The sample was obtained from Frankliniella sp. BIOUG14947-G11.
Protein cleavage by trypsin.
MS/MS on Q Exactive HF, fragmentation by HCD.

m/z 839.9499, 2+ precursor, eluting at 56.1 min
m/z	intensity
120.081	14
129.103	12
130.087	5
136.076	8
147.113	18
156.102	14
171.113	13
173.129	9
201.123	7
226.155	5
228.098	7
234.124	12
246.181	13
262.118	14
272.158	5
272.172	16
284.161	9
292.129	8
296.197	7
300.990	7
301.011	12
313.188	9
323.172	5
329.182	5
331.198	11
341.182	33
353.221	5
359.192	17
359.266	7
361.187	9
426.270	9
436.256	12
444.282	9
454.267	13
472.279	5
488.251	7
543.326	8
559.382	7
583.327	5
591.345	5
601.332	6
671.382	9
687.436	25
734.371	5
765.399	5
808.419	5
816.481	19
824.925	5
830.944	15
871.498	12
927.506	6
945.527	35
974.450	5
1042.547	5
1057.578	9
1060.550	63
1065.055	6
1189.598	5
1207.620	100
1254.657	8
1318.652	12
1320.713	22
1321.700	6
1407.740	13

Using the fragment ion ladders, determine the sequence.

The precursor m/z of 839.9499 at charge 2+ translates to a neutral mass of 1677.885 Da.

y series, C-terminal residue first, counted from water plus a proton (19.018):
y1 147.113: +128.095 = K
y2 246.181: +99.068 = V
y3 359.266: +113.085 = L/I
y? 559.382: +200.116 = perhaps L/I + S, or T + V (order unknown)
y? 687.436: +128.054 = perhaps Q, or A + G (order unknown)
y? 816.481: +129.045 = E
y? 945.527: +129.046 = E
y? 1060.550: +115.023 = D
y? 1207.620: +147.070 = F
y? 1320.713: +113.093 = L/I
y? 1407.740: +87.027 = S
End of the y ladder to MH+: 271.15 = an unread stretch

The b series goes from the N-terminus, and its starting value is a proton (1.007):
b2 171.113: +170.106 = perhaps A + V, or G + L/I (order unknown)
b3 272.158: +101.045 = T
b4 359.192: +87.034 = S
b5 472.279: +113.087 = L/I
b7 734.371: +262.092 = perhaps D + F, or M + M (order unknown)

Putting the steps together: [170.106 Da]TSLFDEE[128.054 Da][200.116 Da]LVK. This is not a full sequence. Each L may be isoleucine.

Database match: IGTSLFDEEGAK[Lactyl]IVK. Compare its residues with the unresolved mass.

- IG: calculated 170.106, observed 170.106
- GA: calculated 128.059, observed 128.054
- K[Lactyl]: calculated 200.116, observed 200.116
Its calculated mass is 1677.883 Da, and the precursor gives 1677.885.

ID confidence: probable, 90%
Identified fragments: 1207.620 [y10]; 1060.550 [y9]; 945.527 [y8]; 341.182 [b4-H2O]; 687.436 [y6]; 1320.713 [y11]; 816.481 [y7]; 147.113 [y1]; 359.192 [b4]; 830.944 [precursor-H2O^2+]; 120.081 [imm. F]; 1407.740 [y12]; 454.267 [b5-H2O]; 246.181 [y2]; 171.113 [b2]; 129.103 [y1-H2O]; 331.198 [a4]; 444.282 [a5]; 173.129 [internal SL-CO]; 559.382 [y4]; 359.266 [y3]; 201.123 [internal SL]; 601.332 [b6-H2O]; 927.506 [y8-H2O]; 734.371 [b7]; 472.279 [b5]; 974.450 [b9-H2O]; 329.182 [internal GAK[Lactyl]]; 272.158 [b3]; 1042.547 [y9-H2O]; 1189.598 [y10-H2O]; 130.087 [y1-NH3]